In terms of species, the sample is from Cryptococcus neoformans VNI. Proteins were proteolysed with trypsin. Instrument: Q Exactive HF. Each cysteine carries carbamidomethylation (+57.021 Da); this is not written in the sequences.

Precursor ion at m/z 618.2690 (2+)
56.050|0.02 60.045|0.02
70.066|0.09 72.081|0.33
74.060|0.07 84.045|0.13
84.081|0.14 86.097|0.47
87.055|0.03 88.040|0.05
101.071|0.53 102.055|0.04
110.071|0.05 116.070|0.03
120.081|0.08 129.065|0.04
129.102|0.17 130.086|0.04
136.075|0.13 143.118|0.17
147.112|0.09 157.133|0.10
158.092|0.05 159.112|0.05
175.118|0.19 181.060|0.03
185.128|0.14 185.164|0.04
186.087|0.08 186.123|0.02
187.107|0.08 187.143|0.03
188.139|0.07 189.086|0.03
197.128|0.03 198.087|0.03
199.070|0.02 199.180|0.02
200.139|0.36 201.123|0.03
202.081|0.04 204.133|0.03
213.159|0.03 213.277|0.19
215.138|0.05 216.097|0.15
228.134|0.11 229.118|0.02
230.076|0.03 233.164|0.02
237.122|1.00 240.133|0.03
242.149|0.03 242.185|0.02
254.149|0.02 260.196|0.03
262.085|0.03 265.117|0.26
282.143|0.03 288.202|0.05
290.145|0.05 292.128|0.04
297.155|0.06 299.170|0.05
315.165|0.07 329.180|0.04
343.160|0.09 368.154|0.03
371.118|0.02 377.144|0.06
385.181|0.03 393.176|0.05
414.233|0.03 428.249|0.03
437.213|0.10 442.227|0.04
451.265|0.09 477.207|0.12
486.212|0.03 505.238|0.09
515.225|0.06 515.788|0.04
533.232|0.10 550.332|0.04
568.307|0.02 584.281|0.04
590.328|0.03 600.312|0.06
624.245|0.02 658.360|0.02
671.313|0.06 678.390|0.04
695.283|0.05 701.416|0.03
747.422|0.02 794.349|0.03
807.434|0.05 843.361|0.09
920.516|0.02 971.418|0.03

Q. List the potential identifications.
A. TYQGDSFFDR (prob. 0.99)

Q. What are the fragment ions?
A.
60.045  imm. S
74.060  a1
84.045  imm. Q-NH3
88.040  imm. D
101.071  imm. Q
120.081  imm. F
136.075  imm. Y
158.092  y1-NH3
175.118  y1
237.122  a2
265.117  b2
290.145  y2
393.176  b3
437.213  y3
477.207  y8-H2O^2
486.212  y8^2
584.281  y4
671.313  y5
843.361  y7
971.418  y8
Probable second peptide in the scan: VSQLEQVYIR (2+), giving b2 187.107, y2 288.202, b3 315.165, b4 428.249, y3 451.265, y4 550.332, y5 678.390, y6 807.434, y7 920.516